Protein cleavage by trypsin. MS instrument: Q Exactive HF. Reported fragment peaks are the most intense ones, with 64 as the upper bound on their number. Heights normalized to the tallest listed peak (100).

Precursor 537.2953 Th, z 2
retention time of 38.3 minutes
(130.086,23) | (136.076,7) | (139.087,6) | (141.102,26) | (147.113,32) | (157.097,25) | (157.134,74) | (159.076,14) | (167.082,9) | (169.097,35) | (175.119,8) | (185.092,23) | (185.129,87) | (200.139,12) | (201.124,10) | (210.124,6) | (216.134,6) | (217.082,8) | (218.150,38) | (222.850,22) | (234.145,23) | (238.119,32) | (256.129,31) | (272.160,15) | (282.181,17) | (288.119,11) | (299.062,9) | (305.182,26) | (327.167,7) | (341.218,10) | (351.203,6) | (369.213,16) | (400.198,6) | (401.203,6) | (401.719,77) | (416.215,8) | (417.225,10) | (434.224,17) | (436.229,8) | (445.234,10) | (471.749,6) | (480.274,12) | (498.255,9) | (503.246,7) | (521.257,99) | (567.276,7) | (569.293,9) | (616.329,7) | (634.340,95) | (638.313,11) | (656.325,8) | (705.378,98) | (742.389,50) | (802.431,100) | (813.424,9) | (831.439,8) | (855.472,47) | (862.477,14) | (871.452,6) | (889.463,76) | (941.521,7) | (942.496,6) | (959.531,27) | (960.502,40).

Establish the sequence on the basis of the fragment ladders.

Neutral precursor mass: 1072.576 Da, from m/z 537.2953 at charge 2+.

The y series goes from the C-terminus, and its starting value is water plus a proton (19.018):
y1 147.113: +128.095 = K
y2 234.145: +87.032 = S
y3 305.182: +71.037 = A
y4 434.224: +129.042 = E
y5 521.257: +87.033 = S
y6 634.340: +113.083 = L/I
y7 705.378: +71.038 = A
y8 802.431: +97.053 = P
y9 889.463: +87.032 = S
y10 960.502: +71.039 = A
Subtracting the last y ion from MH+: 113.08 = L/I

b ladder from the N-terminus, baseline proton = 1.007:
b2 185.129: +184.122 = a gap consistent with A + L/I
b3 272.160: +87.031 = S
b4 369.213: +97.053 = P

Record: peptide IASPAISEASK, matched; mass 1072.576 Da, calculated. The steps do not tell L from I, so the letters chosen there are not shown by the ladders.

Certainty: 99%
Peak labels:
mz,ion
130.09,y(1)-NH3
141.10,internal-PA-CO
147.11,y(1)
157.10,internal-SP-CO
157.13,a(2)
159.08,internal-AS
167.08,internal-SP-H2O
169.10,internal-PA
185.09,internal-SP
185.13,b(2)
201.12,internal-IS
216.13,y(2)-H2O
217.08,internal-SE
234.15,y(2)
238.12,internal-ASP-H2O
256.13,internal-ASP
272.16,b(3)
282.18,internal-PAI
288.12,internal-SEA
305.18,y(3)
327.17,internal-ASPA
341.22,a(4)
351.20,b(4)-H2O
369.21,b(4)
401.20,internal-AISE
401.72,y(8)^2
416.22,y(4)-H2O
434.22,y(4)
436.23,y(9)-H2O^2
445.23,y(9)^2
471.75,y(10)-H2O^2
498.26,internal-PAISE
503.25,y(5)-H2O
521.26,y(5)
569.29,internal-PAISEA
616.33,y(6)-H2O
634.34,y(6)
705.38,y(7)
802.43,y(8)
871.45,y(9)-H2O
889.46,y(9)
942.50,y(10)-H2O
960.50,y(10)